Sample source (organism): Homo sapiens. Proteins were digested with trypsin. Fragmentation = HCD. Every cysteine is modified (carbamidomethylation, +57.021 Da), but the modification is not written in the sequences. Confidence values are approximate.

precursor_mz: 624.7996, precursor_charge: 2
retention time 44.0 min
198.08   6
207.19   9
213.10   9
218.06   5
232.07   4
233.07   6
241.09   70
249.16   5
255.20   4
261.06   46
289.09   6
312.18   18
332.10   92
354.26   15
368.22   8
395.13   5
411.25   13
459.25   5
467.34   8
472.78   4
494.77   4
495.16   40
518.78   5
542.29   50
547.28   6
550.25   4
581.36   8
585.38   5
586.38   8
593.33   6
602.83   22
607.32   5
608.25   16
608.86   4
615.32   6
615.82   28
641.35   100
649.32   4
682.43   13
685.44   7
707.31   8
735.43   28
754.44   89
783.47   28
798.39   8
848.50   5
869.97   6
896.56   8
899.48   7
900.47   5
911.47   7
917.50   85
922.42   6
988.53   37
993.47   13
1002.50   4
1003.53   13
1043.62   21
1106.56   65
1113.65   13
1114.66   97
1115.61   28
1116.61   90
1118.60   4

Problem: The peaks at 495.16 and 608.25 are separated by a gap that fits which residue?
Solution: Measured gap 113.09 versus residue mass 113.08: a match to leucine or isoleucine (L/I).

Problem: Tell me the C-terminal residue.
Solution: Arginine, i.e. R.

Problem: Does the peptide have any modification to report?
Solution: Yes, the peptide carries carbamylation on the N-terminus.

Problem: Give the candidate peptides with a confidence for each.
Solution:
1) [+43.0058]-GCAYIVMVHR (prob. 99%)

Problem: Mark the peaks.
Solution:
m/z 232.07: CA internal
m/z 233.07: a2
m/z 261.06: b2
m/z 312.18: y2
m/z 332.10: b3
m/z 395.13: CAY internal
m/z 411.25: y3
m/z 459.25: y7++
m/z 494.77: y8++
m/z 495.16: b4
m/z 542.29: y4
m/z 608.25: b5
m/z 641.35: y5
m/z 707.31: b6
m/z 754.44: y6
m/z 900.47: y7-NH3
m/z 917.50: y7
m/z 988.53: y8

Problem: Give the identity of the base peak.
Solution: m/z 641.35 is identified as y5, representing the last 5 residues (VMVHR), charge 1+.

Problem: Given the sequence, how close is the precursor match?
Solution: That is an error of -4.6 ppm, since the calculated m/z is 624.8024.